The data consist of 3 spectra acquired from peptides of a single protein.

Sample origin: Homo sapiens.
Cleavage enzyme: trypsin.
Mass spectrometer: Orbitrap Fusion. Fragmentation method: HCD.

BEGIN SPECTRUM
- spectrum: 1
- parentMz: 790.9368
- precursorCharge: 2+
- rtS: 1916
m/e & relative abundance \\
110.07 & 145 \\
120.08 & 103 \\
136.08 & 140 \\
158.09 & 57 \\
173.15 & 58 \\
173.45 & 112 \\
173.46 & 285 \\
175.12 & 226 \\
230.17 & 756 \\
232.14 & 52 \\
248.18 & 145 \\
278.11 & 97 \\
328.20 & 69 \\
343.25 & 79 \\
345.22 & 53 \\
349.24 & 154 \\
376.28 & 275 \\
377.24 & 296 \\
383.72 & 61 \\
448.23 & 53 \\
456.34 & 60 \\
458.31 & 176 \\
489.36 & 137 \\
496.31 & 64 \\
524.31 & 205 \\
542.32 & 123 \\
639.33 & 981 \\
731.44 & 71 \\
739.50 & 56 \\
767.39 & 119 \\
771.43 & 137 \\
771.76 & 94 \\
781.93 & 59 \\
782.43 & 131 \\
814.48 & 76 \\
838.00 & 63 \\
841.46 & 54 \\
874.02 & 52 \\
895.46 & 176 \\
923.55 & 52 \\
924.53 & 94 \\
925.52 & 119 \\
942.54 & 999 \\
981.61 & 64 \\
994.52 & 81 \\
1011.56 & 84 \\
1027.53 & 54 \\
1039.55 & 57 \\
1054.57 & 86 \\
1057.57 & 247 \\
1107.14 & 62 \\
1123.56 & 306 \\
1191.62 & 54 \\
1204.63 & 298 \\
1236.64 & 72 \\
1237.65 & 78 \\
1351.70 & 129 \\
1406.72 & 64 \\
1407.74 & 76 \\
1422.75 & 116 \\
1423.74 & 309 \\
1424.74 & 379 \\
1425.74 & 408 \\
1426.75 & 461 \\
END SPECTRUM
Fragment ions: 120.08 [F immonium], 158.09 [y1-NH3], 175.12 [y1], 230.17 [tag ion], 232.14 [y2], 328.20 [y3-NH3], 345.22 [y3], 349.24 [a1], 377.24 [b1], 458.31 [y4], 496.31 [a2], 524.31 [b2], 639.33 [b3], 767.39 [b4], 781.93 [prec-H2O++], 782.43 [prec-NH3++], 814.48 [y7], 895.46 [b5], 924.53 [y8-H2O], 925.52 [y8-NH3], 942.54 [y8], 994.52 [b6], 1039.55 [y9-H2O], 1057.57 [y9], 1123.56 [b7], 1204.63 [y10], 1236.64 [b8], 1237.65 [b8 13C]
Rank 1: (+229.16)-FFN(+0.98)QQVEILGR 99%

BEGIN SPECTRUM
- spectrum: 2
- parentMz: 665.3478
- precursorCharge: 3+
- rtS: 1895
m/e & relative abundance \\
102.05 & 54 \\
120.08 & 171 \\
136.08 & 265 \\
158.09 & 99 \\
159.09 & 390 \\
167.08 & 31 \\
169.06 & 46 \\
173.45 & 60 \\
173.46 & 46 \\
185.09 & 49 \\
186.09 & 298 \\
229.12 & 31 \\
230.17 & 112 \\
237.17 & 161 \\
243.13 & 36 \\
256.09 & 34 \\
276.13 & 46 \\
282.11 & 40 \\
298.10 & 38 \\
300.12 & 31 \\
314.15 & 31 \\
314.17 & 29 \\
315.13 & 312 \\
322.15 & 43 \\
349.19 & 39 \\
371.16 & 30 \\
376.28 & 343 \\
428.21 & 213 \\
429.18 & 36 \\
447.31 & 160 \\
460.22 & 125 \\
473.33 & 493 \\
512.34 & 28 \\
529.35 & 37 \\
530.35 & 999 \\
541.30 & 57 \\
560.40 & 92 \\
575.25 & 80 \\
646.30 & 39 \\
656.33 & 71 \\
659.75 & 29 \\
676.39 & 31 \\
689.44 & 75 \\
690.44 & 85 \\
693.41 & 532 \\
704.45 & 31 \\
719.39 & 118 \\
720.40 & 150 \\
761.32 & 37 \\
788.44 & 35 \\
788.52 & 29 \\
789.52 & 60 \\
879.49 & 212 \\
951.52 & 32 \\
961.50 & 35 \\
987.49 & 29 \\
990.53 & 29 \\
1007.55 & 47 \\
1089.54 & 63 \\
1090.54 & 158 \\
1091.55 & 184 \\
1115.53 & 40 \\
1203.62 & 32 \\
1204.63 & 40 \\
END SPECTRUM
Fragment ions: 102.05 [E immonium], 120.08 [F immonium], 136.08 [Y immonium], 158.09 [a2], 159.09 [W immonium], 167.08 [internal PS-H2O], 169.06 [b2-NH3], 185.09 [internal PS], 186.09 [b2], 229.12 [internal ID], 230.17 [tag ion], 237.17 [y2++], 243.13 [internal EL], 276.13 [internal FQ], 282.11 [internal DPS-H2O], 298.10 [b3-NH3], 300.12 [internal DPS], 314.17 [internal AEL], 315.13 [b3], 376.28 [y1], 428.21 [b4], 460.22 [internal PSFQ], 473.33 [y2], 512.34 [y3-H2O], 530.35 [y3], 541.30 [b5], 646.30 [internal PSFQW], 656.33 [b6], 676.39 [y4-NH3], 693.41 [y4], 879.49 [y5], 987.49 [b9], 990.53 [y6-NH3], 1007.55 [y6], 1115.53 [b10]
Rank 1: NAELIDPSFQWYGPK(+229.16) 99%

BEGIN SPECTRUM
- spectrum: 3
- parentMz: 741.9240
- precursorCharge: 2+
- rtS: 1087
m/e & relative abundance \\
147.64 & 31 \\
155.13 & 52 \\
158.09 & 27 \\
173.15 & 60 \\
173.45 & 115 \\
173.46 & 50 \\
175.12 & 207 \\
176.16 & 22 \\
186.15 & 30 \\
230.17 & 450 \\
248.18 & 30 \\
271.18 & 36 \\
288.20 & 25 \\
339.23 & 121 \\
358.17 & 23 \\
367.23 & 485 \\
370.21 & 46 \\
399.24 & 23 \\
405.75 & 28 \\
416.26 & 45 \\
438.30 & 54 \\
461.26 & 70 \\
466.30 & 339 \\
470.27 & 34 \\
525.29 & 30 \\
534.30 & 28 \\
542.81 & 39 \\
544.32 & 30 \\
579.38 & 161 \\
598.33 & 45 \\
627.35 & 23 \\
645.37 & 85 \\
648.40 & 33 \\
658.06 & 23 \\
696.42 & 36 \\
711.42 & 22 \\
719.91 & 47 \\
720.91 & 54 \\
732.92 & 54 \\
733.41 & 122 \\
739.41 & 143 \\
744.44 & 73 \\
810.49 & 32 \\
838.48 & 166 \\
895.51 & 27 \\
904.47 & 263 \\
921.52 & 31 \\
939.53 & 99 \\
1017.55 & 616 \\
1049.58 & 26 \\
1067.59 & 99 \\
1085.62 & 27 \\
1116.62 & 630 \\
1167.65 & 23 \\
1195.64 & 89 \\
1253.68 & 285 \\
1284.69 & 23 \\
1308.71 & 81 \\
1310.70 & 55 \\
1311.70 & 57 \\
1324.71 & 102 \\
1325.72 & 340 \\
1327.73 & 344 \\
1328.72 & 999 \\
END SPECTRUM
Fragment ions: 158.09 [y1-NH3], 175.12 [y1], 230.17 [tag ion], 271.18 [y2-NH3], 288.20 [y2], 339.23 [a1], 358.17 [internal TQQ], 367.23 [b1], 370.21 [internal QQL], 399.24 [y3-NH3], 416.26 [y3], 438.30 [a2], 461.26 [b6-H2O++], 466.30 [b2], 470.27 [b6++], 525.29 [b7-H2O++], 534.30 [b7++], 544.32 [y4], 579.38 [b3], 598.33 [b8++], 645.37 [y5], 711.42 [a4], 732.92 [prec-H2O++], 733.41 [prec-NH3++], 739.41 [b4], 744.44 [y6], 810.49 [a5], 838.48 [b5], 904.47 [y7], 921.52 [b6-H2O], 939.53 [b6], 1017.55 [y8], 1049.58 [b7-H2O], 1067.59 [b7], 1116.62 [y9], 1167.65 [a8], 1195.64 [b8]
Rank 1: (+229.16)-HVLC(+57.02)VTQQLR 99%

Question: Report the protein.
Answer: Zona pellucida-binding protein 1 (ZPBP, Q9BS86).

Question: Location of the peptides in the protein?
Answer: HVLCVTQQLR (82-91), NAELIDPSFQWYGPK (92-106), FFNQQVEILGR (269-279).

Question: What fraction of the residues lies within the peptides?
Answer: Residues covered: 36; residues in the protein: 351; coverage: 10%.